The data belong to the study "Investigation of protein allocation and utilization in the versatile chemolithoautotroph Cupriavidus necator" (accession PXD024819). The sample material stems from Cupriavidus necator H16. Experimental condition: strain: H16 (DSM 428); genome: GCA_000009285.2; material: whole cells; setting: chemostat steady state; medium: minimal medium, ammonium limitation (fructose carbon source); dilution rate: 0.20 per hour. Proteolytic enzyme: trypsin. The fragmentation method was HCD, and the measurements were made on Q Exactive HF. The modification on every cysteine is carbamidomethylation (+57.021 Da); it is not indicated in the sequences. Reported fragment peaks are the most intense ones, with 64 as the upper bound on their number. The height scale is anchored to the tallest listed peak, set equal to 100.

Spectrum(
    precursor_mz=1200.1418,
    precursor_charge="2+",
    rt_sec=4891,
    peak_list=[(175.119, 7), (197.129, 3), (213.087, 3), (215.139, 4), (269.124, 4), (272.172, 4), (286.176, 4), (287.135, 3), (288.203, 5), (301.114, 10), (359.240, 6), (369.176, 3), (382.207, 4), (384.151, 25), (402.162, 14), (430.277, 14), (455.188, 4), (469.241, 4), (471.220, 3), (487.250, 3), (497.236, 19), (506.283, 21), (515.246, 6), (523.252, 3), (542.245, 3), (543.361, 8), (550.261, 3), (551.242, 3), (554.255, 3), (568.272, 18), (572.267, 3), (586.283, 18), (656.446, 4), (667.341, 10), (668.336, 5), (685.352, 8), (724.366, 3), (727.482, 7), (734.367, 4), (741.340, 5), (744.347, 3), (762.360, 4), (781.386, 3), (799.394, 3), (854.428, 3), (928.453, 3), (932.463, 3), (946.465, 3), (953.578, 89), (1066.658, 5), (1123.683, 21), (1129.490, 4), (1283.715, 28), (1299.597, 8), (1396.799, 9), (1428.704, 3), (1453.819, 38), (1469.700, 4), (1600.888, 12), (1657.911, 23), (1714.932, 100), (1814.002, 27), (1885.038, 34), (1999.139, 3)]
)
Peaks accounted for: 175.119 y1+ +R, 288.203 y2+ +L, 359.240 y3+ +A, 430.277 y4+ +A, 543.361 y5+ +I, 656.446 y6+ +L, 727.482 y7+ +A, 953.578 y9+ +PE, 1066.658 y10+ +I, 1123.683 y11+ +G, 1283.715 y12+ +C, 1396.799 y13+ +L, 1453.819 y14+ +G, 1600.888 y15+ +F, 1657.911 y16+ +G, 1714.932 y17+ +G, 1814.002 y18+ +V, 1885.038 y19+ +A, 301.114 b3+ +DGQ, 402.162 b4+ +T, 515.246 b5+ +I, 586.283 b6+ +A, 685.352 b7+ +V, 799.394 b9+ +GG, 946.465 b10+ +F, 384.151 b4-H2O+, 497.236 b5-H2O+, 568.272 b6-H2O+, 667.341 b7-H2O+, 724.366 b8-H2O+, 781.386 b9-H2O+, 928.453 b10-H2O+, 1428.704 b15-H2O+, 487.250 a5+, 197.129 int(TI-H2O), 215.139 int(TI), 269.124 int(GQT-H2O), 286.176 int(TIA), 287.135 int(GQT)
Best match: DGQTIAVGGFGLCGIPEALIAALR
Posterior probability: 99%
Mods: only the fixed ones
Chemical formula: C106H175N29O32S
Theoretical neutral mass: 2398.2679 Da
Precursor error: +0.5 ppm
Bond coverage: 20 of 23
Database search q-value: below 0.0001
Protein match: CoA transferase subunit A (H16_A1331, Q0KC00)
Protein positions: 18-41
Observed mass: 2398.269 Da